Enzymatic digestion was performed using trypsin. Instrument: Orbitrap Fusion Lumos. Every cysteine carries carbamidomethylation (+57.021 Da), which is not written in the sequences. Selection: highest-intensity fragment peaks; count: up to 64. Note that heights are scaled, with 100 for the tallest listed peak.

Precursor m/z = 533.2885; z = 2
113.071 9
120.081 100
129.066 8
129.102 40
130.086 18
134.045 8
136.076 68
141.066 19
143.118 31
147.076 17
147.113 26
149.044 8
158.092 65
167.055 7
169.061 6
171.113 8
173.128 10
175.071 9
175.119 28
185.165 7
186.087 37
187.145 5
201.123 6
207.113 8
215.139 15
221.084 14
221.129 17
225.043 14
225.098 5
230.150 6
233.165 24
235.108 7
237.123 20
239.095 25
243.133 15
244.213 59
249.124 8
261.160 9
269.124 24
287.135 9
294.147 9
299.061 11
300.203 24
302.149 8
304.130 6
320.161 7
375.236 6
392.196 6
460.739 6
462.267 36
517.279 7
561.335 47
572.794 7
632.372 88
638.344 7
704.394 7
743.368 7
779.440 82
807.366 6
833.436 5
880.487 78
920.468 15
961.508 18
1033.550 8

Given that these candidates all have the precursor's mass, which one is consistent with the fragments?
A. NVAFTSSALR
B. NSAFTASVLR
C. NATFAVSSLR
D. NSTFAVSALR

The answer is C, NATFAVSSLR.

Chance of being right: 0.99
Marked peaks: 120.08 (immonium F), 143.12 (internal AV-28), 147.08 (internal SS-28), 158.09 (a2), 169.06 (b2-17), 171.11 (internal AV), 173.13 (internal SL-28), 175.07 (internal SS), 175.12 (y1), 186.09 (b2), 201.12 (internal SL), 221.13 (internal TF-28), 249.12 (internal TF), 269.12 (b3-18), 287.14 (b3), 302.15 (internal ATF-18), 320.16 (internal ATF), 375.24 (y3), 462.27 (y4), 561.34 (y5), 632.37 (y6), 779.44 (y7), 880.49 (y8)